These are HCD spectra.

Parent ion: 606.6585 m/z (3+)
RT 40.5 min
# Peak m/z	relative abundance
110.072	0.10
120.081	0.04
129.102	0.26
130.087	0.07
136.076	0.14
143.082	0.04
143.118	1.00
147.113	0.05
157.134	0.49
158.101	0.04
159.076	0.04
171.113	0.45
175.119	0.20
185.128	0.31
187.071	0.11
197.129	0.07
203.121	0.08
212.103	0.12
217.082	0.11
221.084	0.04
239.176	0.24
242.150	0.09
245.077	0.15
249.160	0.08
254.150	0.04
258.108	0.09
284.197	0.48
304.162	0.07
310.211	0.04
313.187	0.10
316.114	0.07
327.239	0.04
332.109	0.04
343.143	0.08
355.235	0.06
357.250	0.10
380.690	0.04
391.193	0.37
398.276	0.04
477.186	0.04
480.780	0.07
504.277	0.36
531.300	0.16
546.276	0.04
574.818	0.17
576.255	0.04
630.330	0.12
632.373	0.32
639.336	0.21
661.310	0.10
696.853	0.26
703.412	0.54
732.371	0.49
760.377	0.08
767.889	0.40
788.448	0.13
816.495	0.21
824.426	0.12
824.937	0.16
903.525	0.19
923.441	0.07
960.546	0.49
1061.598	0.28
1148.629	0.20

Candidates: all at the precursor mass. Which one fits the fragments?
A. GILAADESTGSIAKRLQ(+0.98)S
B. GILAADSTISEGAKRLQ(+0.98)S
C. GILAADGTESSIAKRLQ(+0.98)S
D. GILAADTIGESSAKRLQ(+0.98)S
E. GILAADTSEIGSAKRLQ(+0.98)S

Chosen: A (GILAADESTGSIAKRLQ(+0.98)S). Match counts for b and y ions: 19 for A, 11 for B, 13 for C, 11 for D and 13 for E.

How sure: 0.99
Peak assignments: 143.082 internal-AA; 143.118 a2; 157.134 internal-LA-CO; 159.076 internal-TG; 171.113 b2; 185.128 internal-LA; 187.071 internal-AD; 217.082 y2-H2O; 245.077 internal-DE; 258.108 internal-AAD; 284.197 b3; 316.114 internal-ADE; 327.239 a4; 332.109 internal-DES; 355.235 b4; 480.780 y9²⁺; 504.277 y4; 531.300 y10²⁺; 574.818 y11²⁺; 630.330 y12-H2O²⁺; 632.373 y5; 639.336 y12²⁺; 696.853 y13²⁺; 703.412 y6; 732.371 y14²⁺; 767.889 y15²⁺; 816.495 y7; 824.426 y16²⁺; 903.525 y8; 960.546 y9; 1061.598 y10; 1148.629 y11